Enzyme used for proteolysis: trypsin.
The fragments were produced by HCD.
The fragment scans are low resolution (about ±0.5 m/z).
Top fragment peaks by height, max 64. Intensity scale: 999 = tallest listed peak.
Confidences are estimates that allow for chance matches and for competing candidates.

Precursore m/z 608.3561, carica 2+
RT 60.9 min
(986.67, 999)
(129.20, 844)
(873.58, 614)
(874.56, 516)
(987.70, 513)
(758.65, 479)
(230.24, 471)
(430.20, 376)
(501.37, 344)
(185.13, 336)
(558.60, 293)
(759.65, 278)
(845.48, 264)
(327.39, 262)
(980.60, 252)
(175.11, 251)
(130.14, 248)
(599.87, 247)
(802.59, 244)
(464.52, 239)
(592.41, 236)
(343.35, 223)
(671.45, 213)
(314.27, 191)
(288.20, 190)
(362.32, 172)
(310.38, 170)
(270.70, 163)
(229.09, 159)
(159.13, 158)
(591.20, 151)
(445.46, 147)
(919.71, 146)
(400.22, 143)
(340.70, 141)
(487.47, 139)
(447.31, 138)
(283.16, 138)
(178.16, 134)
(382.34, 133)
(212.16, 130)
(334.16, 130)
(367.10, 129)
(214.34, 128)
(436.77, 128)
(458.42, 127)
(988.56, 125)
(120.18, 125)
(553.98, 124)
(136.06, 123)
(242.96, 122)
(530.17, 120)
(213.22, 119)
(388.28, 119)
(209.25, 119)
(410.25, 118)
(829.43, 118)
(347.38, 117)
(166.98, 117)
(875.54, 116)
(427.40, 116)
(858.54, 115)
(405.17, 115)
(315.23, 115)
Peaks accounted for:
- 175.11: y1
- 288.20: y2
- 487.47: y4
- 671.45: y6
- 758.65: y7
- 873.58: y8
- 986.67: y9
- 230.24: b2
- 343.35: b3
- 458.42: b4
- 212.16: b2-H2O
- 759.65: y7 13C
- 987.70: y9 13C
Peptide: TKLDSLAQALR
How sure: 99%
Modifications: none
Monoisotopic mass: 1214.6983 Da
Backbone bonds with an ion: 7 of 10
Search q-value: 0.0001
Species: Deinococcus radiodurans
Neutral mass: 1214.698 Da
Residues the ladder does not order: T1-K2, L6-A7, Q8-A9